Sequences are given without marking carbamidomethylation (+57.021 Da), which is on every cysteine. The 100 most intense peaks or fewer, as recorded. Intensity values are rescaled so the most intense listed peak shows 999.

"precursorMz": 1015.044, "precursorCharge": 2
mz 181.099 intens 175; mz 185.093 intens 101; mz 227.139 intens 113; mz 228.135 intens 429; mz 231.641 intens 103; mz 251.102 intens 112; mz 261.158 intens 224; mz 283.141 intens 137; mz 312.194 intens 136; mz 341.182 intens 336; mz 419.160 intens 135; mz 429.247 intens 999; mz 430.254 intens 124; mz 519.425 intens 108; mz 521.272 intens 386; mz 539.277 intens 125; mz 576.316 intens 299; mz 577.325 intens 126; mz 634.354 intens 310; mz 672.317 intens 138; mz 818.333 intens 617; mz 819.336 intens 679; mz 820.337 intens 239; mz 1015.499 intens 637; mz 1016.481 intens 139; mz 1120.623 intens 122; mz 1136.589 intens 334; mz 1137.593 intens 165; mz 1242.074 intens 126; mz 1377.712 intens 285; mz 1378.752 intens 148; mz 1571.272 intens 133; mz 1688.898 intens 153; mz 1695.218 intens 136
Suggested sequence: (ac)-ALNPTLIQGNEFLFPANK (90%)
Molecular formula: C94H145N23O27; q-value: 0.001; Observed mass: 2028.073 Da
Marked peaks: y_2 (261.158); y_4 (429.247); y_5 (576.316); y_10 (1136.589); y_12 (1377.712); y_15 (1688.898); b_2 (227.139); b_3 (341.182); b_5 (539.277); b_5-H2O (521.272); b_6-H2O (634.354); internal-LN (228.135); internal-PAN (283.141); internal-PTL (312.194); y_4 13C (430.254); y_5 13C (577.325); y_10 13C (1137.593)

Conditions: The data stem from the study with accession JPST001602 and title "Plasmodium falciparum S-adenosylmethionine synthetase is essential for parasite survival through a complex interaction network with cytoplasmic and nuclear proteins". The sample: organism: Plasmodium falciparum; strain: NF54; extract: streptavidin pull-down of biotinylated proteins; method: nanoLC-MS/MS Orbitrap Exploris 480 DDA positive mode. For digestion, trypsin was used. Peptides were fragmented with HCD.